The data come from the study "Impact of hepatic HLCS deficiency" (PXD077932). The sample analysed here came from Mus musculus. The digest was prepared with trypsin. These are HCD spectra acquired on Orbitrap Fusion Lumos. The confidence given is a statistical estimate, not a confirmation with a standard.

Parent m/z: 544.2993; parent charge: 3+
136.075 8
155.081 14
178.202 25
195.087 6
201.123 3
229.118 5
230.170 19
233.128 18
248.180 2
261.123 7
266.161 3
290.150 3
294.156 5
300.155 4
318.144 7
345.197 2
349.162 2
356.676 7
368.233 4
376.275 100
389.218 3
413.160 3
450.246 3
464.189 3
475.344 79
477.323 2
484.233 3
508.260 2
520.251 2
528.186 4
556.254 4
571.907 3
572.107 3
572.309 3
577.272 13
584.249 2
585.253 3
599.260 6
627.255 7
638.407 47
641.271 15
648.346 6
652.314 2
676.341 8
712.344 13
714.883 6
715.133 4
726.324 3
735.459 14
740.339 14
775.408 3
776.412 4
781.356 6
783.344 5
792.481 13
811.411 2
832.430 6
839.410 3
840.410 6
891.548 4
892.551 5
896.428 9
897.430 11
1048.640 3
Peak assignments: 376.275 = y1, 475.344 = y2, 638.407 = y3, 735.459 = y4, 368.233 = y4 2+, 792.481 = y5, 891.548 = y6, 229.118 = b2, 300.155 = b3, 584.249 = b5, 641.271 = b6, 740.339 = b7, 839.410 = b8, 896.428 = b9, 520.251 = b5-CH4SO, 577.272 = b6-CH4SO, 676.341 = b7-CH4SO, 775.408 = b8-CH4SO, 832.430 = b9-CH4SO, 201.123 = a2, 556.254 = a5, 712.344 = a7, 811.411 = a8, 155.081 = int. GP, 195.087 = int. HG, 233.128 = int. PY-CO, 261.123 = int. PY, 294.156 = int. HGV, 318.144 = int. GPY, 413.160 = int. AM[+15.9949]HG, 136.075 = immonium Y, 230.170 = intact tag
Leading candidate: IDAM[+15.9949]HGVVGPYVK[+229.1629] (probable); IDAMH[+15.9949]GVVGPYVK[+229.1629] (outside chance)
Localization is not certain.
Theoretical neutral mass: 1629.8752 Da
Backbone bonds with an ion: 10 of 12
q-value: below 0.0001
From protein: Phosphoglucomutase-1 (Pgm1, Q9D0F9)
Neutral mass: 1629.876 Da
Order taken from the database: I1-D2, M4-H5